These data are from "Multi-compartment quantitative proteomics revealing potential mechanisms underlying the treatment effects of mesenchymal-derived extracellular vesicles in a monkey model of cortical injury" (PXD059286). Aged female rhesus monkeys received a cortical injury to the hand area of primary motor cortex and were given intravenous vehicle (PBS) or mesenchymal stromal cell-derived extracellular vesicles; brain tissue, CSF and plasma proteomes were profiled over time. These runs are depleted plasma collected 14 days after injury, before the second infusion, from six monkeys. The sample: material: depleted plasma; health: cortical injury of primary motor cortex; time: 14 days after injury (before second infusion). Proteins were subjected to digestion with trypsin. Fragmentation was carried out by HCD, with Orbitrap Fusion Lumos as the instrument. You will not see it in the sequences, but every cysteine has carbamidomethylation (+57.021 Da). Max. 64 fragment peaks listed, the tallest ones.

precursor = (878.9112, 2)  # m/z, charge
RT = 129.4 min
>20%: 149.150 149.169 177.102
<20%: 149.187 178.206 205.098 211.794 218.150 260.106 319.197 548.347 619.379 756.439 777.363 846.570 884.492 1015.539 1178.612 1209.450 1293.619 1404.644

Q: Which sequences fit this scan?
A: GFMQDYMQHATKTAK
Assignment confidence: 99%

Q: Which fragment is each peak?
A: 177.10 (a(2)), 205.10 (b(2)), 218.15 (y(2)), 260.11 (internal-MQ), 319.20 (y(3)), 548.35 (y(5)), 619.38 (y(6)), 756.44 (y(7)), 884.49 (y(8)), 1015.54 (y(9)), 1178.61 (y(10)), 1293.62 (y(11)), 1404.64 (y(12)-NH3)

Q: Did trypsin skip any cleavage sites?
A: Missed cleavage count: 1; located after K12.

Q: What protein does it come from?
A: Apolipoprotein C-III (A0A5F8AAQ7), residues 48 to 62 (not unique: other genes encoding it, 1).